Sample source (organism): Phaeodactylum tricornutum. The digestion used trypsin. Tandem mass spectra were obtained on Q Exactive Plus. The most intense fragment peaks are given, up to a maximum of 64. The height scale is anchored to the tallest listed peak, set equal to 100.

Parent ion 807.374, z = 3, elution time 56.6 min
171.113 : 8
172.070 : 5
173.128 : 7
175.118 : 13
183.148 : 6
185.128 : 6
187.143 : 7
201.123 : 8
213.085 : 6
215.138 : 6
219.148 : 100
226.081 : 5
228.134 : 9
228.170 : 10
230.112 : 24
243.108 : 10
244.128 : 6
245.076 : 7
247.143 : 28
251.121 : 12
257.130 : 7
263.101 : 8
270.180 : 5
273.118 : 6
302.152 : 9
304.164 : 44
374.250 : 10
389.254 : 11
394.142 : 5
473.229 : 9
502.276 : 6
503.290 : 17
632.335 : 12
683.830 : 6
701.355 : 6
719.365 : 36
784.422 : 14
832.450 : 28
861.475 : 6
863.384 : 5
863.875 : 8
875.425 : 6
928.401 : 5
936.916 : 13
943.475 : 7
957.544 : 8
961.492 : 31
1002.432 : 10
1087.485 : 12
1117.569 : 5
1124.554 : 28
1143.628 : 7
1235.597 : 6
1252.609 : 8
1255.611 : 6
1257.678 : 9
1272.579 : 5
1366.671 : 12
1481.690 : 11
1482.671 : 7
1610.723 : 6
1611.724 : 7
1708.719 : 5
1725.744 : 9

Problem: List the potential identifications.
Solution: FVGLMFDEDNQYELSEERAK, confident

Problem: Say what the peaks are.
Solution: 219.148 -> a2 | 304.164 -> b3 | 719.365 -> y6 | 961.492 -> y8 | 832.450 -> y7 | 1124.554 -> y9 | 247.143 -> b2 | 503.290 -> y4 | 936.916 -> y15^2+ | 1087.485 -> y18^2+ | 632.335 -> y5 | 1481.690 -> y12 | 1002.432 -> y16^2+ | 243.108 -> int. NQ | 374.250 -> y3 | 302.152 -> int. GLM | 1725.744 -> y14 | 201.123 -> y2-17 | 1252.609 -> y10 | 263.101 -> int. FD | 171.113 -> int. GL | 1611.724 -> y13 isotope | 245.076 -> int. DE | 943.475 -> y8-18 | 701.355 -> y6-18 | 1610.723 -> y13 | 683.830 -> y11^2+ | 1235.597 -> y10-17 | 394.142 -> int. MFD | 270.180 -> int. VGL | 1708.719 -> y14-17 | 863.384 -> y14^2+ | 928.401 -> y15-17^2+